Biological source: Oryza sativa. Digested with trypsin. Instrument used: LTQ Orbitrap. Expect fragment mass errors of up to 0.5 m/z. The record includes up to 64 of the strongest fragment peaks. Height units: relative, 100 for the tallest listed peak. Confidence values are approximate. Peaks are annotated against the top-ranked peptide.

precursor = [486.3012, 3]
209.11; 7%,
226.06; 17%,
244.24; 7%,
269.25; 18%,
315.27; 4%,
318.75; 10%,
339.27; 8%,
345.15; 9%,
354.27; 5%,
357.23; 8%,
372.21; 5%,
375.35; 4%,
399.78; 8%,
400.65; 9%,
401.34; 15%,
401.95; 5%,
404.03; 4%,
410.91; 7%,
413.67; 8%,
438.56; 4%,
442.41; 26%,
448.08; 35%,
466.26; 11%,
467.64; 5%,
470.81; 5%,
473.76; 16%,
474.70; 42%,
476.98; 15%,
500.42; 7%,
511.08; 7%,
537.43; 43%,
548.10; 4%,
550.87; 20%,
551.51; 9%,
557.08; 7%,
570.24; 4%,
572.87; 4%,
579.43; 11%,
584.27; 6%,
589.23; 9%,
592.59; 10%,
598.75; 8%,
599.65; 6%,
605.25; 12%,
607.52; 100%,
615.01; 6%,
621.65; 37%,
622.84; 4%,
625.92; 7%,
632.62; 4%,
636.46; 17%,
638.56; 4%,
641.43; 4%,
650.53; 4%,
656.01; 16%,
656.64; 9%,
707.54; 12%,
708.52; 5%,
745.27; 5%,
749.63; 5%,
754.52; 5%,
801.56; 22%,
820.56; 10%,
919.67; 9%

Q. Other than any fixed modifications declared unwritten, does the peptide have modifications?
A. Modifications to report: none.

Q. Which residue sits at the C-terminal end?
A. Lysine, i.e. K.

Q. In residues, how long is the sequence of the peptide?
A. Its length is 13 residues.

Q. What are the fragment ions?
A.
y_5: 605.25
y_7: 801.56
y_7++: 401.34
y_10++: 550.87
y_11++: 607.52
y_12+++: 448.08
b_2: 244.24
b_3: 357.23
b_12++: 656.01
b_2-H2O: 226.06
b_3-H2O: 339.27

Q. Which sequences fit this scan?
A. DKLGNKPVFVLVK
Conf.: 95%
Other possibilities: none found

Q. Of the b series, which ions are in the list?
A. b2, b3 and b12.

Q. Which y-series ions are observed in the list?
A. y5, y7, y10, y11 and y12.